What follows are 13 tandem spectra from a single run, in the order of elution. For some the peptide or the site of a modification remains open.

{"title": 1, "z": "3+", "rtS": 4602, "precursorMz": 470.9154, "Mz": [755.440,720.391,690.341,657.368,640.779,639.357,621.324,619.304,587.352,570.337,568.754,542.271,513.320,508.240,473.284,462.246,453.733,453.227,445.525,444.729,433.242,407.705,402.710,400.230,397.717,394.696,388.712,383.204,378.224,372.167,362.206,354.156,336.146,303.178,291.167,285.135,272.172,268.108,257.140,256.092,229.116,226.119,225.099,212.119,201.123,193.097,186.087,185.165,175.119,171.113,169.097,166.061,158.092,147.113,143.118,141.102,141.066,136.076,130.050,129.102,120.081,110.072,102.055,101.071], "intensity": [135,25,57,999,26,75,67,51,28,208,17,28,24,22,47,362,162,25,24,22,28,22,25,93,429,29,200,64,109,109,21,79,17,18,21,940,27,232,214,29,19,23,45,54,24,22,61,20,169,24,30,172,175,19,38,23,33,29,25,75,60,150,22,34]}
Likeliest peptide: KTDYLVAGEAAGSK as its M+1 isotope (confidence 0.90)
Fragment assignments:
102.055: imm(E)
129.102: y1-H2O
136.076: imm(Y)
147.113: y1
291.167: y3
362.206: y4
433.242: y5
508.240: b4
619.304: y7
621.324: b5
690.341: y8
720.391: b6

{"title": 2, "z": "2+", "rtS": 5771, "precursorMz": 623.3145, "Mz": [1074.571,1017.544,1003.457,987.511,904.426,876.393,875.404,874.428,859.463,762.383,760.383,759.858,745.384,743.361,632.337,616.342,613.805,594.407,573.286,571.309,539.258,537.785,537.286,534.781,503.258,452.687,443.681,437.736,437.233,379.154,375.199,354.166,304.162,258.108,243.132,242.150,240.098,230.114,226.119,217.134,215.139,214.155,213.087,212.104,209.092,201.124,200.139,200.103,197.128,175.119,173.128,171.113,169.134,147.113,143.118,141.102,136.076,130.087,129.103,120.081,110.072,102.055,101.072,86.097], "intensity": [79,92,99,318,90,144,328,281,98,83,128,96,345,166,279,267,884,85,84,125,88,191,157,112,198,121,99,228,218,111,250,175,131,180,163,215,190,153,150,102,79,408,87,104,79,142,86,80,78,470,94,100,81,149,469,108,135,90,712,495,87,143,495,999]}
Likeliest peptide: QELEELQAER as its M+1 isotope (confidence 0.99)
Fragment assignments:
86.097: imm(L/I)
101.072: a1
102.055: imm(E)
175.119: y1
200.103: internal QA
214.155: internal LQ-CO
215.139: internal EL-CO
230.114: a2
240.098: b2-H2O
242.150: internal LQ
243.132: internal EL
258.108: b2
304.162: y2
354.166: b3-NH3
375.199: y3
503.258: y4
613.805: prec-H2O++
616.342: y5
745.384: y6
874.428: y7
987.511: y8

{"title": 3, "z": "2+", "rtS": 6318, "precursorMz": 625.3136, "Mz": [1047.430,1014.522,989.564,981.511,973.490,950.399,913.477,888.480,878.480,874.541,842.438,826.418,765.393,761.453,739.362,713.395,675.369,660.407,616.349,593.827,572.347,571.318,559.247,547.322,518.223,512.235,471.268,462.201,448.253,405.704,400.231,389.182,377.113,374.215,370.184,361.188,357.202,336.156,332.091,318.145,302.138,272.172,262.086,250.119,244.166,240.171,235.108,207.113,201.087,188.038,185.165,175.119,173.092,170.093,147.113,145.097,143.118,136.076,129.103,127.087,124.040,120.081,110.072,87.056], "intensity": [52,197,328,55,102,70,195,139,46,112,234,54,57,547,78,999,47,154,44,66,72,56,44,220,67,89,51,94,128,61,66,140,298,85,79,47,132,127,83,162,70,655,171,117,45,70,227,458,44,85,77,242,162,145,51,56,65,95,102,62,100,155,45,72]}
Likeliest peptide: SFTAEPLEAQR as its M+1 isotope (confidence 0.99)
Fragment assignments:
120.081: imm(F)
175.119: y1
207.113: a2
235.108: b2
302.138: internal TAE
318.145: b3-H2O
336.156: b3
357.202: y6++
374.215: y3
389.182: b4-H2O
518.223: b5-H2O
713.395: y6
842.438: y7
913.477: y8
1014.522: y9

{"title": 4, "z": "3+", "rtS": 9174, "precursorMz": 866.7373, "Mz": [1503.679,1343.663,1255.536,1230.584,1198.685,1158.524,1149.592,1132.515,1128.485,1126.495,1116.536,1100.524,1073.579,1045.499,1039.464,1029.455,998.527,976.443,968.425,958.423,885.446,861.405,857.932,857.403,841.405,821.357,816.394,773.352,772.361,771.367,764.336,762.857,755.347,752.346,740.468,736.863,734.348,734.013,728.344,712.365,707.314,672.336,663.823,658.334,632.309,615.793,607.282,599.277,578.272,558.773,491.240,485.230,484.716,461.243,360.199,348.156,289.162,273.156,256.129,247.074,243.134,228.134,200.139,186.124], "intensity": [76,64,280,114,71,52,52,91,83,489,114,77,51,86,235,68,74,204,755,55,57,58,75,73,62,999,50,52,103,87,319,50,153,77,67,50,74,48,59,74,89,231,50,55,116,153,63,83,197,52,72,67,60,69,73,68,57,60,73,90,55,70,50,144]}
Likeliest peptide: MDLSK(cam)PSTQANLESAFGGESMANR (confidence 0.70)
Fragment assignments:
200.139: internal NL-CO
228.134: internal NL
243.134: internal LE
247.074: b2
273.156: internal SK(cam)
289.162: y2
360.199: y3
484.716: y9++
491.240: y4
558.773: b10++
578.272: y5
599.277: internal PSTQAN
607.282: b11-NH3++
615.793: b11++
632.309: b5
663.823: b12-NH3++
672.336: b12++
707.314: y6
728.344: b13-NH3++
736.863: b13++
764.336: y7
771.367: b14-H2O++
816.394: b7
821.357: y8
968.425: y9
1039.464: y10
1045.499: b9
1116.536: b10
1126.495: y11
1230.584: b11
1255.536: y12
1343.663: b12

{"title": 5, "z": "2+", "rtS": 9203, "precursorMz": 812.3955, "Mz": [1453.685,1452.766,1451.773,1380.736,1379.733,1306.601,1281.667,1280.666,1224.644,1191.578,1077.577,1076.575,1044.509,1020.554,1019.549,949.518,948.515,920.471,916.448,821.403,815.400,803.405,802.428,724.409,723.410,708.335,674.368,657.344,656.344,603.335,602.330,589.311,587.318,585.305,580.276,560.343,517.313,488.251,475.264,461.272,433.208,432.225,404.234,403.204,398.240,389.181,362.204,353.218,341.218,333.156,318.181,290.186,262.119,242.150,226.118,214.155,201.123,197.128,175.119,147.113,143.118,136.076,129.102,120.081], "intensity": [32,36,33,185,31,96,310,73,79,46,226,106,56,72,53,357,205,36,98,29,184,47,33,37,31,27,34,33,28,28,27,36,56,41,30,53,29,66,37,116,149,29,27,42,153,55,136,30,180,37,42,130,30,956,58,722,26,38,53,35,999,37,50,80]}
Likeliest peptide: (cam)-IFDFQTPESVGGNR (confidence 0.75)
Fragment assignments:
120.081: imm(F)
143.118: a1
175.119: y1
290.186: a2
318.181: b2
403.204: y4
433.208: b3
580.276: b4
589.311: y6
708.335: b5
815.400: y8
916.448: y9
1044.509: y10
1191.578: y11
1306.601: y12

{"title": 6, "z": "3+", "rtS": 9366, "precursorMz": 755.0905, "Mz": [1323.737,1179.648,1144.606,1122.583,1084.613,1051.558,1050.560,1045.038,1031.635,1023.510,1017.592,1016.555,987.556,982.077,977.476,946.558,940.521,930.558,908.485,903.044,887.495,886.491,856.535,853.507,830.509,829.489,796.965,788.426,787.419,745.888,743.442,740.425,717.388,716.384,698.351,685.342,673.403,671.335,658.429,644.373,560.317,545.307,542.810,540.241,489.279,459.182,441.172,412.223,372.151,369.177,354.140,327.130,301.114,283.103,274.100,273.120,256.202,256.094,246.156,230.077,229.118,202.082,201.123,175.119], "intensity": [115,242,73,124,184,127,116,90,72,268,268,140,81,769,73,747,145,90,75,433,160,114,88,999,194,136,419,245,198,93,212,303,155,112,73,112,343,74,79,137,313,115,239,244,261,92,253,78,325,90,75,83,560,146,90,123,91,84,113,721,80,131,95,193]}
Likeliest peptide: (cam)-DGAASVLIRPAAPGTGVIAGGSIR (confidence 0.60); else D(cam)GAASVLIRPAAPGTGVIAGGSIR (confidence 0.10)
The site of the modification is ambiguous.
Fragment assignments under the best match:
175.119: y1
201.123: internal SI
202.082: a2
230.077: b2
273.120: a3
283.103: b3-H2O
301.114: b3
354.140: b4-H2O
372.151: b4
441.172: b5-H2O
459.182: b5
489.279: y5
540.241: b6-H2O
542.810: y12++
560.317: y6
671.335: b7
673.403: y7
740.425: y16++
787.419: b17-NH3++
796.965: y17++
829.489: y9
853.507: y18++
903.044: y19++
940.521: b9
946.558: y20++
982.077: y21++
987.556: y11
1017.592: y22++
1084.613: y12
1179.648: b12
1323.737: y15

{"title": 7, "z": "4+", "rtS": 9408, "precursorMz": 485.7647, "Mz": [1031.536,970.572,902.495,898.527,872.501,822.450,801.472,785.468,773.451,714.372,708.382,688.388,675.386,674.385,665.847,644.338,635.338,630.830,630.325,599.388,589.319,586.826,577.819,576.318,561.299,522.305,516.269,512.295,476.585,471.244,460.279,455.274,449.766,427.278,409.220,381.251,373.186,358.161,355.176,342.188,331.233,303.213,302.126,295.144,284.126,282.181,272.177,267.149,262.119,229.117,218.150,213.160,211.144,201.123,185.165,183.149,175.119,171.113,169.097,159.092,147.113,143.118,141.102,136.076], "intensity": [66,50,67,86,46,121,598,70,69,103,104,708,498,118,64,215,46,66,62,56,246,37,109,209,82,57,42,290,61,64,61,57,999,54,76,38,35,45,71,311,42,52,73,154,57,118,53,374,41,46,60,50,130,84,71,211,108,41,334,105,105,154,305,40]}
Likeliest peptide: RGQLGPADLEEVLEEKR as its M+1 isotope (confidence 0.99)
Fragment assignments:
175.119: y1
303.213: y2
342.188: b3
427.278: a4
455.274: b4
476.585: y12+++
512.295: b5
516.269: y8++
561.299: y4
630.325: y10++
630.830: y10++ iso1
665.847: y11++
674.385: y5
675.386: y5 iso1
714.372: y12++
773.451: y6
902.495: y7
1031.536: y8

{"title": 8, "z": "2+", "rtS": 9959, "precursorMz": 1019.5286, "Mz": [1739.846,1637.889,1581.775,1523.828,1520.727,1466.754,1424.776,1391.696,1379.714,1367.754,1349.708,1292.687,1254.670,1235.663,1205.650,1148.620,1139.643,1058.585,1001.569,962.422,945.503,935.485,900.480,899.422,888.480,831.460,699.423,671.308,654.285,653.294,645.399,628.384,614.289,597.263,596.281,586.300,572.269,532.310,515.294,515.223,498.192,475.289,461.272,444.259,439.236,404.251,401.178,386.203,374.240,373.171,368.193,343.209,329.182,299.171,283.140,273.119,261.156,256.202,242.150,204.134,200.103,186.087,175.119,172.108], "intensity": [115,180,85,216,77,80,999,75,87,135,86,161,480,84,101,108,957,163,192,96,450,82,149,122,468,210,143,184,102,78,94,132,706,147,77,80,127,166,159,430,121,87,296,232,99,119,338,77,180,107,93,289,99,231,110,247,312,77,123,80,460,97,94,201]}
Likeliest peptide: (cam)-TNQNVGLDPETLALATPAR (confidence 0.40)
Fragment assignments:
175.119: y1
273.119: b2
343.209: y3
401.178: b3
444.259: y4
498.192: b4-NH3
515.223: b4
515.294: y5
596.281: b5-H2O
597.263: b5-NH3
614.289: b5
628.384: y6
653.294: b6-H2O
654.285: b6-NH3
671.308: b6
899.422: b8
1139.643: y11
1254.670: y12
1367.754: y13
1424.776: y14
1637.889: y16

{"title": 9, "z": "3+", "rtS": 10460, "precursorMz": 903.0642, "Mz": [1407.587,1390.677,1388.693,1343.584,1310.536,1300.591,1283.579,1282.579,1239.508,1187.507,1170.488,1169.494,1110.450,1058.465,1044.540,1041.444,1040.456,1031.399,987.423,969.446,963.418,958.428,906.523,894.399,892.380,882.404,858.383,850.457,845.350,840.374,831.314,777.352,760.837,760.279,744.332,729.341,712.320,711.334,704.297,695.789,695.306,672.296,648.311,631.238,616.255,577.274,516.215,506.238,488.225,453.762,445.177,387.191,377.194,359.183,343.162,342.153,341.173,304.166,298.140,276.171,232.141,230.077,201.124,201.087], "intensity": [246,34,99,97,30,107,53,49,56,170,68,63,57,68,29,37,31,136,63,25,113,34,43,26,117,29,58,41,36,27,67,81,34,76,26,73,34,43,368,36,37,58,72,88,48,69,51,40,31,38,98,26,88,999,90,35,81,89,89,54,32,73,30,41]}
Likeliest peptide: NDLGTDIEEAEIPAEM(ox)ADEAAEW(ox)R (confidence 0.75)
Fragment assignments:
201.087: internal EA
230.077: b2
298.140: internal PAE
343.162: b3
359.183: y2-H2O
377.194: y2
445.177: internal PAEM(ox)
488.225: y3-H2O
506.238: y3
516.215: internal PAEM(ox)A
577.274: y4
616.255: b6
631.238: internal PAEM(ox)AD
648.311: y5
672.296: y12-CH4SO++
695.789: y12-NH3++
704.297: y12++
711.334: b7-H2O
712.320: b7-NH3
729.341: b7
760.837: y13++
777.352: y6
840.374: b8-H2O
858.383: b8
892.380: y7
963.418: y8
987.423: b9
1040.456: b10-H2O
1041.444: b10-NH3
1058.465: b10
1110.450: y9
1169.494: b11-H2O
1170.488: b11-NH3
1187.507: b11
1282.579: b12-H2O
1283.579: b12-H2O iso1
1300.591: b12
1310.536: y11
1343.584: y12-CH4SO
1407.587: y12

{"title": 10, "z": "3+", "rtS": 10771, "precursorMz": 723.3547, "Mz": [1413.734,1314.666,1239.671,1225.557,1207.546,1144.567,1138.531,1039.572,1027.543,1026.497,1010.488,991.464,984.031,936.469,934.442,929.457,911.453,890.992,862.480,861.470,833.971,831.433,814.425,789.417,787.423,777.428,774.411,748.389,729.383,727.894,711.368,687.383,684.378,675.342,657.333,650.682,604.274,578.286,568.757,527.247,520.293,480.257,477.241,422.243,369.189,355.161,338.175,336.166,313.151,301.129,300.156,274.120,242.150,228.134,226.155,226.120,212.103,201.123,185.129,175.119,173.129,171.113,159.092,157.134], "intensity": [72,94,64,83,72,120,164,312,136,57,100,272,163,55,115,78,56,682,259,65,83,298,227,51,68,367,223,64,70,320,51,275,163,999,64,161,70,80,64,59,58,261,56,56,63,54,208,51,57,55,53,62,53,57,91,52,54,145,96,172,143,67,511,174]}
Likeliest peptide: AGESTVALAEVFGC(cam)SPNTVTR as its M+2 isotope (confidence 0.90)
Fragment assignments:
175.119: y1
527.247: b6-H2O
687.383: y6
711.368: b8-H2O
729.383: b8
774.411: y7
929.457: b10
934.442: y8
991.464: y9
1010.488: y19-H2O++
1138.531: y10

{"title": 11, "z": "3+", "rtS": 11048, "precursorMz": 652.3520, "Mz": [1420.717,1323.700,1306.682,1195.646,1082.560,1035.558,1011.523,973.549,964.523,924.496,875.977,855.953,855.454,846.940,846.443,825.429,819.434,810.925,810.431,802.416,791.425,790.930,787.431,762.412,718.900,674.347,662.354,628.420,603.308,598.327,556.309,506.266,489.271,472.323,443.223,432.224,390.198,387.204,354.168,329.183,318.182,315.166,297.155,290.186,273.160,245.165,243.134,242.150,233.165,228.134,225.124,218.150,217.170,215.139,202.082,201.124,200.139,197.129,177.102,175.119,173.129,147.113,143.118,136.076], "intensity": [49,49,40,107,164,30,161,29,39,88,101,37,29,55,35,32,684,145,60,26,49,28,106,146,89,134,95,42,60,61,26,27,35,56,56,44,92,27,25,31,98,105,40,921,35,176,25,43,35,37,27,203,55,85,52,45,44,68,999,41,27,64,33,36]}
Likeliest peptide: (cam)-FINSLQLASHLANVGDAK (confidence 0.80)
Fragment assignments:
147.113: y1
177.102: a1
200.139: y2-H2O
201.124: y2-NH3
202.082: internal NS
218.150: y2
228.134: internal IN
242.150: internal LQ
290.186: a2
315.166: y3-H2O
318.182: b2
329.183: internal SLQ
390.198: y4
432.224: b3
443.223: internal NSLQ
489.271: y5
506.266: y10++
598.327: y12++
603.308: y6
662.354: y13++
674.347: y7
718.900: y14++
762.412: y15++
787.431: y8
810.431: y16-H2O++
810.925: y16-NH3++
819.434: y16++
875.977: y17++
924.496: y9
1011.523: y10
1082.560: y11
1195.646: y12
1306.682: y13-NH3
1323.700: y13

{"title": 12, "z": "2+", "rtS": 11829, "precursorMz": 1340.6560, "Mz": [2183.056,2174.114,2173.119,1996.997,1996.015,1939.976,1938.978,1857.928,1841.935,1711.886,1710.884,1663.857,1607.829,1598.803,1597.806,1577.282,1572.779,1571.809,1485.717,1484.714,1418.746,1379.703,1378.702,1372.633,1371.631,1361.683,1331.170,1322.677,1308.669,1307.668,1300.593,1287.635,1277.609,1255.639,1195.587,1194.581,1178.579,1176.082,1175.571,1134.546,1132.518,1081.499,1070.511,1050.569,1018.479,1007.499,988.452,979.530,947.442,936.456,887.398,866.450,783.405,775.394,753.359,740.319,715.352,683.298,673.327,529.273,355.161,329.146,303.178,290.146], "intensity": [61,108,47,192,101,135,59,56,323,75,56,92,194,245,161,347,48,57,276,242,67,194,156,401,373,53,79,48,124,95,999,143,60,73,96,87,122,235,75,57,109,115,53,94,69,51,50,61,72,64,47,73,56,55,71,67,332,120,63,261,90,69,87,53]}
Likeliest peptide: AEQPAGEGPMLLLAPAGSTGDWPEQR as its M+2 isotope (confidence 0.99)
Fragment assignments:
303.178: y2
329.146: b3
355.161: internal EQP
529.273: y4
683.298: b7
715.352: y5
740.319: b8
887.398: y7
988.452: y8
1081.499: b11
1175.571: y23++
1176.082: y23++ iso1
1194.581: b12
1195.587: b12 iso1
1300.593: y12
1307.668: b13
1308.669: b13 iso1
1361.683: b14-NH3
1371.631: y13
1372.633: y13 iso1
1378.702: b14
1379.703: b14 iso1
1484.714: y14
1485.717: y14 iso1
1597.806: y15
1598.803: y15 iso1
1710.884: y16
1711.886: y16 iso1
1841.935: y17
1938.978: y18
1939.976: y18 iso1
1996.015: y19

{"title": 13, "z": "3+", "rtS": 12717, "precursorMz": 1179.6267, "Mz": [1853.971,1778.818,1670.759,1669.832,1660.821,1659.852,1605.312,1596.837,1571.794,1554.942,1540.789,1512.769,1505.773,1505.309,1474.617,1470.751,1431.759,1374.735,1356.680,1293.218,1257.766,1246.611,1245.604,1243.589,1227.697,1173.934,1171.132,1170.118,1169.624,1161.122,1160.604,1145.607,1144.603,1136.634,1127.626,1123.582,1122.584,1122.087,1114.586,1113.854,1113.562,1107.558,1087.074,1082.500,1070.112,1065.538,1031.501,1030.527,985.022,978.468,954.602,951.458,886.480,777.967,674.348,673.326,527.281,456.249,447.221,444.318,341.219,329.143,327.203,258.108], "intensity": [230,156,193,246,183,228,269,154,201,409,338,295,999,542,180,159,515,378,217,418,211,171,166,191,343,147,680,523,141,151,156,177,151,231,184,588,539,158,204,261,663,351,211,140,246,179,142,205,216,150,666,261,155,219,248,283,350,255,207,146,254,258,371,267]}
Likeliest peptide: VVQEAFNYMLSDAAQDKAPSLGFVPLKGDILAK as its M+1 isotope (confidence 0.90)
Fragment assignments:
258.108: internal QE
327.203: b3
329.143: internal QEA
444.318: y4
456.249: b4
527.281: b5
674.348: b6
777.967: y15++
951.458: b8
954.602: y9
1031.501: b19-NH3++
1070.112: y21++
1082.500: b9
1127.626: y22++
1171.132: y23++
1227.697: y24++
1257.766: y12
1293.218: y25++
1374.735: y26++
1431.759: y27++
1505.309: y28++
1540.789: y29++
1554.942: y15
1596.837: y30-NH3++
1605.312: y30++
1659.852: b31++
1660.821: y31-NH3++

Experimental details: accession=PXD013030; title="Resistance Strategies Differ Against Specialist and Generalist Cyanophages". Cleavage enzyme: trypsin. Fragmentation: HCD; instrument: Q Exactive.